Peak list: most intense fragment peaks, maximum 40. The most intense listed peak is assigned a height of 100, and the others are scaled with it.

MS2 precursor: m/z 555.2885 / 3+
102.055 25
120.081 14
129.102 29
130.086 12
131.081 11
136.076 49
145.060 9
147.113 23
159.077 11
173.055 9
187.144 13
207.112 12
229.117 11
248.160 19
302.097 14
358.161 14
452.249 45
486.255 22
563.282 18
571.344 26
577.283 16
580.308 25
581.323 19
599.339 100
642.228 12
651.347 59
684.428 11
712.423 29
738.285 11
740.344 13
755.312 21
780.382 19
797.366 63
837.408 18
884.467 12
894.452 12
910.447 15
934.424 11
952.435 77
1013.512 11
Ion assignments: 599.339 is b5, 952.435 is y9, 651.347 is y6, 452.249 is y4, 712.423 is b6, 129.102 is y1-18, 571.344 is a5, 102.055 is immonium E, 580.308 is y5, 147.113 is y1, 486.255 is b4, 248.160 is y2, 780.382 is y7, 581.323 is b5-18, 837.408 is y8, 563.282 is y5-17, 358.161 is int. LDE, 120.081 is immonium F, 302.097 is int. N[Deamidated]GE, 884.467 is b8, 130.086 is y1-17, 1013.512 is b9, 684.428 is a6, 934.424 is y9-18, 229.117 is int. LD, 145.060 is int. N[Deamidated]G-28, 173.055 is int. N[Deamidated]G
Hits:
* KLDEILN[Deamidated]GEAQGFTK (99%)
Modifications: deamidation on N7; Molecular formula: C73H118N18O26; Calculated monoisotopic mass: 1662.8465 Da; Precursor error: -1.7 ppm; Intensity explained: 72%; Cleavages seen: 10 of 14; Precursor neutral mass: 1662.844 Da; Order not fixed by the main ion series: K1-E4, G12-F13

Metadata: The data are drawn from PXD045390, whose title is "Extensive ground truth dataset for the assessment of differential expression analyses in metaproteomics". A ground-truth metaproteomics dataset built to benchmark statistical methods for differential protein abundance. Six microbes were grown in biological quadruplicate under one or two conditions (temperature, light, medium, or closely related strains) and their peptides were mixed at defined ratios into three background matrices (mouse feces, sterile corn root, gnotobiotic mouse feces), giving 13 mixes of different complexity in quadruplicate; pure cultures were also measured. Enzyme used for proteolysis: trypsin. The instrument was Orbitrap Exploris 480, and the fragmentation method was HCD.